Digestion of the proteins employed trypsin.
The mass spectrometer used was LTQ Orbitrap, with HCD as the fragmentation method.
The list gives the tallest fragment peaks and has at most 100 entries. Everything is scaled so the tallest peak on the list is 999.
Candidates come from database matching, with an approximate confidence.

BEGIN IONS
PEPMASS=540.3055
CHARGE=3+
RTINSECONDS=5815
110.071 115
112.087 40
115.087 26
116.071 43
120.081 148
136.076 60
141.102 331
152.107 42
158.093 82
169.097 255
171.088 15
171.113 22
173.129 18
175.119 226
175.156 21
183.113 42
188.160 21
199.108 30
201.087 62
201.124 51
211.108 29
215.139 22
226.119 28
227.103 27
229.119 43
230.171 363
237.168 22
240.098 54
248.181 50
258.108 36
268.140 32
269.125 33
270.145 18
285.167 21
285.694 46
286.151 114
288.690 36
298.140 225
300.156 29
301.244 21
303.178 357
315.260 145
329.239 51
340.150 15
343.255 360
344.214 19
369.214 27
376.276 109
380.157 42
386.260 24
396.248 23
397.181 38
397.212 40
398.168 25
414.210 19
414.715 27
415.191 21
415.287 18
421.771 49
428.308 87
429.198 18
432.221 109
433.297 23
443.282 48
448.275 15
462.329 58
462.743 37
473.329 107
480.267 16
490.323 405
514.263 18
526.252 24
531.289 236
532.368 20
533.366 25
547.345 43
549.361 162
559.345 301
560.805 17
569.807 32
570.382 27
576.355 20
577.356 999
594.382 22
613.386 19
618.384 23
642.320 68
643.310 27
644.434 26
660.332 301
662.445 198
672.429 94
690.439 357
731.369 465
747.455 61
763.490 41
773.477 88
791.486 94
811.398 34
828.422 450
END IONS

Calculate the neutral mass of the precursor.
First m/z − 1.00728, then × 3: 1617.895 Da.

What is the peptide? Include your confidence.
[TMT6plex]-LFSLTPAEVEQR (confident)

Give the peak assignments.
y1 = 175.119, y2 = 303.178, y3 = 432.221, y4 = 531.289, y5 = 660.332, y6 = 731.369, y7 = 828.422, y7++ = 414.715, b1 = 343.255, b2 = 490.323, b3 = 577.356, b4 = 690.439, b5 = 791.486, y1-NH3 = 158.093, y2-H2O = 285.167, y2-NH3 = 286.151, y3-H2O = 414.210, y3-NH3 = 415.191, y4-NH3 = 514.263, y5-H2O = 642.320, y5-NH3 = 643.310, y7-NH3 = 811.398, b3-H2O = 559.345, b4-H2O = 672.429, b5-H2O = 773.477, a1 = 315.260, a2 = 462.329, a3 = 549.361, a4 = 662.445, a5 = 763.490, internal PA-CO = 141.102, internal PA = 169.097, internal TP-CO = 171.113, internal SL-CO = 173.129, internal SL-H2O = 183.113, internal TP = 199.108, internal AE = 201.087, internal SL = 201.124, internal EV-H2O = 211.108, internal LT = 215.139, internal EV = 229.119, internal EQ-H2O = 240.098, internal EQ = 258.108, internal TPA = 270.145, internal PAE = 298.140, internal AEV = 300.156, internal PAEV = 397.212, internal AEVE = 429.198, internal PAEVE = 526.252, immonium R-NH3 = 112.087, immonium F = 120.081, intact tag = 230.171

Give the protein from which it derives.
Sorting nexin-17 (SNX17, Q15036), residues 64 to 75.

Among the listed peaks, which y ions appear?
y1, y2, y3, y4, y5, y6 and y7.